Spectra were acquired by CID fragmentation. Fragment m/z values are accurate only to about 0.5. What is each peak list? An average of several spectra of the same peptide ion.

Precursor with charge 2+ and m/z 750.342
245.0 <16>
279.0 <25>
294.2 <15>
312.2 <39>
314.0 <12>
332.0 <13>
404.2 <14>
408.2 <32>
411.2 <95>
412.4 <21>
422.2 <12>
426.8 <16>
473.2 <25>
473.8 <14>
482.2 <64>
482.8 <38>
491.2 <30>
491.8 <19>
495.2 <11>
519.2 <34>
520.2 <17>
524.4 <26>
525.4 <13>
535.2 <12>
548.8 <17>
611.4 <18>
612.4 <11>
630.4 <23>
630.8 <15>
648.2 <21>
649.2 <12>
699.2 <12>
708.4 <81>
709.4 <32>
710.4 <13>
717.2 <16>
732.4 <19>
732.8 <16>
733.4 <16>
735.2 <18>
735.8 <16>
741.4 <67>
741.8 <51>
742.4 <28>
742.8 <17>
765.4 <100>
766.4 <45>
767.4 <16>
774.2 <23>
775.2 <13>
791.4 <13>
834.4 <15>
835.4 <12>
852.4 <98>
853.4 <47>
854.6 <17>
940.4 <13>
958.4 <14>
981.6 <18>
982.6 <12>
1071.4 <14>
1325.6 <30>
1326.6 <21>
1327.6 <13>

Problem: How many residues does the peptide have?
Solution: Its length is 13 residues.

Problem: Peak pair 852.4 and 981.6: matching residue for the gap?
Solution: The spacing comes out at 129.2. That corresponds to glutamate (E), residue mass 129.0.

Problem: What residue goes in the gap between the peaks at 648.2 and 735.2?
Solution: Measured gap 87.0 versus residue mass 87.0: a match to serine (S).

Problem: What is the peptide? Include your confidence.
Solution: Q(pyro)EYDESGPSIVHR
Probability: 99%
Alternatives: none found

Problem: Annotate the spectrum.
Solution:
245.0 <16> unknown
279.0 <25> unknown
294.2 <15> y2-18
312.2 <39> y2
314.0 <12> unknown
332.0 <13> unknown
404.2 <14> b3
408.2 <32> unknown
411.2 <95> y3
412.4 <21> y3 iso1
422.2 <12> unknown
426.8 <16> y8^2
473.2 <25> unknown
473.8 <14> unknown
482.2 <64> unknown
482.8 <38> unknown
491.2 <30> y9^2 or a4
491.8 <19> unknown
495.2 <11> unknown
519.2 <34> b4
520.2 <17> unknown
524.4 <26> y4
525.4 <13> unknown
535.2 <12> unknown
548.8 <17> y10^2
611.4 <18> y5
612.4 <11> unknown
630.4 <23> y11^2
630.8 <15> unknown
648.2 <21> b5
649.2 <12> b5 iso1
699.2 <12> unknown
708.4 <81> y6
709.4 <32> y6 iso1
710.4 <13> unknown
717.2 <16> b6-18
732.4 <19> unknown
732.8 <16> unknown
733.4 <16> unknown
735.2 <18> b6
735.8 <16> unknown
741.4 <67> prec-18^2
741.8 <51> unknown
742.4 <28> unknown
742.8 <17> unknown
765.4 <100> y7
766.4 <45> y7 iso1
767.4 <16> unknown
774.2 <23> b7-18
775.2 <13> unknown
791.4 <13> unknown
834.4 <15> y8-18
835.4 <12> unknown
852.4 <98> y8
853.4 <47> y8 iso1
854.6 <17> unknown
940.4 <13> unknown
958.4 <14> b9-18
981.6 <18> y9
982.6 <12> y9 iso1
1071.4 <14> b10-18
1325.6 <30> b12
1326.6 <21> b12 iso1
1327.6 <13> unknown

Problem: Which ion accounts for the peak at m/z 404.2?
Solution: What appears at m/z 404.2 is b3, namely the first 3 residues (QEY), charge 1+.